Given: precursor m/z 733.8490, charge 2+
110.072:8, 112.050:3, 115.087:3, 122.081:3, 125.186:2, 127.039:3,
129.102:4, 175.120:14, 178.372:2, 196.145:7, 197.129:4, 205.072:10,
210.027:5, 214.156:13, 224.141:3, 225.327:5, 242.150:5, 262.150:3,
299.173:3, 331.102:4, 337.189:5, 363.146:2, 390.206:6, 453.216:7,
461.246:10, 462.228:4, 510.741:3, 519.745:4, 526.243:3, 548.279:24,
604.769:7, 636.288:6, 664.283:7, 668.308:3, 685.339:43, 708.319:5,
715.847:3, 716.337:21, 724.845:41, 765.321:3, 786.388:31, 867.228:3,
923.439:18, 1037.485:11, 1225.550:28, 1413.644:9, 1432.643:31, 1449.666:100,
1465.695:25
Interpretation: QLGMNHTHSAQSR [0.99]
Mods: none | Elemental formula: C58H95N23O20S | Calculated mass: 1465.6844 Da | Precursor mass error: -0.7 ppm | Share of listed intensity explained: 52% | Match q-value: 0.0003 | Source protein: Clustered mitochondria protein 1 (CLU1, Q03690) | Position in protein: 1181-1193 | Protein's organism: Saccharomyces cerevisiae | Order not shown by the fragments: Q1-L2
Ions assigned:
685.34 → y6
724.85 → precursor-H2O^2
786.39 → y7
1225.55 → y11
548.28 → y5
923.44 → y8
175.12 → y1
214.16 → a2
1037.49 → y9
461.25 → y4
110.07 → immonium H
453.22 → y8-H2O^2
664.28 → b6-NH3
604.77 → y11-NH3^2
390.21 → y3
242.15 → b2
462.23 → y8^2
224.14 → b2-H2O
526.24 → b5-H2O
668.31 → y6-NH3
510.74 → y9-NH3^2
262.15 → y2
299.17 → b3

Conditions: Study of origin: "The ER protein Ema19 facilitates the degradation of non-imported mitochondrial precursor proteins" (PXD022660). The study covers Chlamydomonas reinhardtii and Saccharomyces cerevisiae. Experimental condition: material: cell lysate; medium: full medium with 2% glucose; extract: GFP-Trap co-immunoprecipitation, on-bead tryptic digest. Proteins were cut into peptides with trypsin. Measurements were performed with Q Exactive HF as the instrument. Peaks come from MaxQuant's processed lists, in which most multiply charged fragments are given as 1+.